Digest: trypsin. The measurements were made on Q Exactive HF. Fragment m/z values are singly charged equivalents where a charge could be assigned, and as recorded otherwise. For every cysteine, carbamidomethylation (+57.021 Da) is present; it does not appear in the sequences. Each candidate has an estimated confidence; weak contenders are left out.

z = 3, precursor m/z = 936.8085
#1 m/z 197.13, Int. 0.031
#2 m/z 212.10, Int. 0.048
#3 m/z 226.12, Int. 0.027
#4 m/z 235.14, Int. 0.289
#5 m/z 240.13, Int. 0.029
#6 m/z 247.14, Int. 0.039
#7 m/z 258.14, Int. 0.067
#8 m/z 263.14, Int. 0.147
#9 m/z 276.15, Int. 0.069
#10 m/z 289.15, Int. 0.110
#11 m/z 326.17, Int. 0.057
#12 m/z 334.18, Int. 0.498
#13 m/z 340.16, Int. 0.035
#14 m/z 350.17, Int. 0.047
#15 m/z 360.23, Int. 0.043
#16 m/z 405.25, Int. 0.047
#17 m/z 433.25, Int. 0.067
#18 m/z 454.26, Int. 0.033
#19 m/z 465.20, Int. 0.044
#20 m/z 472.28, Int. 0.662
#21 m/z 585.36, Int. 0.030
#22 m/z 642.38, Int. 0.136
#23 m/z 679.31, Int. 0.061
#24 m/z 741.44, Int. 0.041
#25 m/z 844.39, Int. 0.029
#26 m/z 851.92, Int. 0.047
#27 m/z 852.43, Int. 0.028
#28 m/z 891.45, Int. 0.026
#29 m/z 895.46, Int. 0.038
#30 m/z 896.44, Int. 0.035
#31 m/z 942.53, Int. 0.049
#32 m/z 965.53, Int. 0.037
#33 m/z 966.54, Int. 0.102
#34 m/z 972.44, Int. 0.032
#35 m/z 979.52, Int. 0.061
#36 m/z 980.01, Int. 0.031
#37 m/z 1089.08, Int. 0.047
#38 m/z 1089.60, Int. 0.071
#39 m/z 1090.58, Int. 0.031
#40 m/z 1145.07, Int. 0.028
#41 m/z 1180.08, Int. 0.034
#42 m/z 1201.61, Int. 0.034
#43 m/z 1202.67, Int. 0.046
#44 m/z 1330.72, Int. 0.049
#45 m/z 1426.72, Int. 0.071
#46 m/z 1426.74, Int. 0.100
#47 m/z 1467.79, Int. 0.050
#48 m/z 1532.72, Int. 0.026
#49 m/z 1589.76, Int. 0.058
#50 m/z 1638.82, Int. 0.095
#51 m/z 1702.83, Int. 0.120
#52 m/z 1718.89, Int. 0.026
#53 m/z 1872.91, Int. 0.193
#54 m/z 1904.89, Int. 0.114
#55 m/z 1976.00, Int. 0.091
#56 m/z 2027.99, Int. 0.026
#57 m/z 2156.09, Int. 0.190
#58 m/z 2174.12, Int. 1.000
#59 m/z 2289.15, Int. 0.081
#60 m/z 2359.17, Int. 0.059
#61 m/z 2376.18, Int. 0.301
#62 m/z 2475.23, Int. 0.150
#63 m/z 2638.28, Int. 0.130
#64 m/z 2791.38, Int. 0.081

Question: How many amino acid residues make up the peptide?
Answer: Peptide length = 25 residues.

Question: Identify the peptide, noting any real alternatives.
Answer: {"AVYVSDPTWANHHQIFSNVGLPVEK": 0.99}

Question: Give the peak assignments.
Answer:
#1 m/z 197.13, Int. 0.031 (internal PV)
#2 m/z 212.10, Int. 0.048 (unassigned)
#3 m/z 226.12, Int. 0.027 (unassigned)
#4 m/z 235.14, Int. 0.289 (internal VY-CO)
#5 m/z 240.13, Int. 0.029 (unassigned)
#6 m/z 247.14, Int. 0.039 (unassigned)
#7 m/z 258.14, Int. 0.067 (y2-H2O)
#8 m/z 263.14, Int. 0.147 (internal VY)
#9 m/z 276.15, Int. 0.069 (y2)
#10 m/z 289.15, Int. 0.110 (unassigned)
#11 m/z 326.17, Int. 0.057 (internal PVE)
#12 m/z 334.18, Int. 0.498 (b3)
#13 m/z 340.16, Int. 0.035 (unassigned)
#14 m/z 350.17, Int. 0.047 (internal YVS)
#15 m/z 360.23, Int. 0.043 (unassigned)
#16 m/z 405.25, Int. 0.047 (a4)
#17 m/z 433.25, Int. 0.067 (b4)
#18 m/z 454.26, Int. 0.033 (y4-H2O)
#19 m/z 465.20, Int. 0.044 (internal YVSD)
#20 m/z 472.28, Int. 0.662 (y4)
#21 m/z 585.36, Int. 0.030 (y5)
#22 m/z 642.38, Int. 0.136 (y6)
#23 m/z 679.31, Int. 0.061 (unassigned)
#24 m/z 741.44, Int. 0.041 (y7)
#25 m/z 844.39, Int. 0.029 (unassigned)
#26 m/z 851.92, Int. 0.047 (b15-NH3²⁺)
#27 m/z 852.43, Int. 0.028 (unassigned)
#28 m/z 891.45, Int. 0.026 (unassigned)
#29 m/z 895.46, Int. 0.038 (y16²⁺)
#30 m/z 896.44, Int. 0.035 (unassigned)
#31 m/z 942.53, Int. 0.049 (y9)
#32 m/z 965.53, Int. 0.037 (unassigned)
#33 m/z 966.54, Int. 0.102 (unassigned)
#34 m/z 972.44, Int. 0.032 (unassigned)
#35 m/z 979.52, Int. 0.061 (y17-H2O²⁺)
#36 m/z 980.01, Int. 0.031 (y17-NH3²⁺)
#37 m/z 1089.08, Int. 0.047 (unassigned)
#38 m/z 1089.60, Int. 0.071 (y10)
#39 m/z 1090.58, Int. 0.031 (unassigned)
#40 m/z 1145.07, Int. 0.028 (y20²⁺)
#41 m/z 1180.08, Int. 0.034 (y21-NH3²⁺)
#42 m/z 1201.61, Int. 0.034 (unassigned)
#43 m/z 1202.67, Int. 0.046 (y11)
#44 m/z 1330.72, Int. 0.049 (y12)
#45 m/z 1426.72, Int. 0.071 (unassigned)
#46 m/z 1426.74, Int. 0.100 (unassigned)
#47 m/z 1467.79, Int. 0.050 (y13)
#48 m/z 1532.72, Int. 0.026 (unassigned)
#49 m/z 1589.76, Int. 0.058 (unassigned)
#50 m/z 1638.82, Int. 0.095 (unassigned)
#51 m/z 1702.83, Int. 0.120 (unassigned)
#52 m/z 1718.89, Int. 0.026 (y15)
#53 m/z 1872.91, Int. 0.193 (unassigned)
#54 m/z 1904.89, Int. 0.114 (unassigned)
#55 m/z 1976.00, Int. 0.091 (y17)
#56 m/z 2027.99, Int. 0.026 (unassigned)
#57 m/z 2156.09, Int. 0.190 (y19-H2O)
#58 m/z 2174.12, Int. 1.000 (y19)
#59 m/z 2289.15, Int. 0.081 (y20)
#60 m/z 2359.17, Int. 0.059 (y21-NH3)
#61 m/z 2376.18, Int. 0.301 (y21)
#62 m/z 2475.23, Int. 0.150 (y22)
#63 m/z 2638.28, Int. 0.130 (y23)
#64 m/z 2791.38, Int. 0.081 (unassigned)